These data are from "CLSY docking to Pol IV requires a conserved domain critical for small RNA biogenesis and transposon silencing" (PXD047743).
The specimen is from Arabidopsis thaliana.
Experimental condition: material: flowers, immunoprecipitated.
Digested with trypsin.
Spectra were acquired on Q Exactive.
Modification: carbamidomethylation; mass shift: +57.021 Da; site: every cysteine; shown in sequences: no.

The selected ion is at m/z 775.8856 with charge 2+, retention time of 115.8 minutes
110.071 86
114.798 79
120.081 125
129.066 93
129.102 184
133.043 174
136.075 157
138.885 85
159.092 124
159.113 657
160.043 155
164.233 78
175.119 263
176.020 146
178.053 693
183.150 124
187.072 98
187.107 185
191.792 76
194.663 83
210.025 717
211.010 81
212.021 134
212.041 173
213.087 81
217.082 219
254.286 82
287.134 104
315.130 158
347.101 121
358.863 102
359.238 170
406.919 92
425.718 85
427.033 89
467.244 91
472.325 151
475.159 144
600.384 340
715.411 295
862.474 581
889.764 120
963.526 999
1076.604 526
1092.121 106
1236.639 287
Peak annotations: 120.081 imm(F), 129.066 b2, 133.043 imm(C(cam)), 175.119 y1, 187.072 GE internal, 287.134 a4, 315.130 b4, 347.101 GEC internal, 359.238 y3, 472.325 y4, 475.159 b5, 600.384 y5, 715.411 y6, 862.474 y7, 963.526 y8, 1076.604 y9, 1236.639 y10
Putative IDs:
1. AGGECLTFDQLALR, 99%
Modified residues: only the fixed ones
Elemental formula: C66H107N19O22S
Monoisotopic mass: 1549.7559 Da
Precursor mass error: +0.5 ppm
Share of listed intensity explained: 48%
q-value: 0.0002
Neutral mass: 1549.757 Da
Stretches of unproven order: A1-G2, G3-E4, A12-L13